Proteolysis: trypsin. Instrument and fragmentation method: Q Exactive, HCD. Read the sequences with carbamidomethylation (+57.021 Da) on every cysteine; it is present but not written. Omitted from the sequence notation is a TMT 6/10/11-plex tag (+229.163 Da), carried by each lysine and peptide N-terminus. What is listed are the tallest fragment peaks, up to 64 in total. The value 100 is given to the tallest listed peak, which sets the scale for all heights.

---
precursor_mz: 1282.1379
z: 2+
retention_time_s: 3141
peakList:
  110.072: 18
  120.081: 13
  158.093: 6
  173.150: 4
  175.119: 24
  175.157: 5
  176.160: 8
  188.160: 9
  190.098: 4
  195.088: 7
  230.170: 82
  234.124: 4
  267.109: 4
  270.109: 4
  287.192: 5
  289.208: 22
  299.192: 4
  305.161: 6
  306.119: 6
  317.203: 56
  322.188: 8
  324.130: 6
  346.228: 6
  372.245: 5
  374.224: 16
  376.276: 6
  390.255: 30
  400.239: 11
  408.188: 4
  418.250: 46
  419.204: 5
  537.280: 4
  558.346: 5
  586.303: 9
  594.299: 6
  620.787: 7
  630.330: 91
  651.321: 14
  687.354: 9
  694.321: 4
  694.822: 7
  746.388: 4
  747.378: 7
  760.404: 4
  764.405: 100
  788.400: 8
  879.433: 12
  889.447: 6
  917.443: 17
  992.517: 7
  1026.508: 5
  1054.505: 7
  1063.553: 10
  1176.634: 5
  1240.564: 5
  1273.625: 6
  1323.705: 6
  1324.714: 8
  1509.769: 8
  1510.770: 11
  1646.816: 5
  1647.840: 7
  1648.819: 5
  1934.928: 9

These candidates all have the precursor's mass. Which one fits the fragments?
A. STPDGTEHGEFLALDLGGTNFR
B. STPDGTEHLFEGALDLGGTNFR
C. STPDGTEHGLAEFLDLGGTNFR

Option A.

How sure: very high, 99%
Assigned peaks:
ion	m/z
y1 +R	175.119
y2 +F	322.188
y4 +TN	537.280
y5 +G	594.299
y6 +G	651.321
y7 +L	764.405
y8 +D	879.433
y9 +L	992.517
y10 +A	1063.553
y11 +L	1176.634
y12 +F	1323.705
y14 +GE	1509.769
y15 +H	1646.816
b1 +S	317.203
b2 +T	418.250
b4 +PD	630.330
b5 +G	687.354
b6 +T	788.400
b7 +E	917.443
b8 +H	1054.505
b10 +GE	1240.564
b11++ +F	694.321
y1-NH3	158.093
y2-NH3	305.161
y3-NH3	419.204
y7-H2O	746.388
y7-NH3	747.378
b2-H2O	400.239
a1	289.208
a2	390.255
a6	760.404
a7	889.447
a8	1026.508
precursor-NH3++	1273.625
HG internal	195.088
EH internal	267.109
PDG internal	270.109
EHG-H2O internal	306.119
EHG internal	324.130
imm(H)	110.072
imm(F)	120.081
cleaved tag	230.170
b11++ 13C	694.822
y12 13C	1324.714
y14 13C	1510.770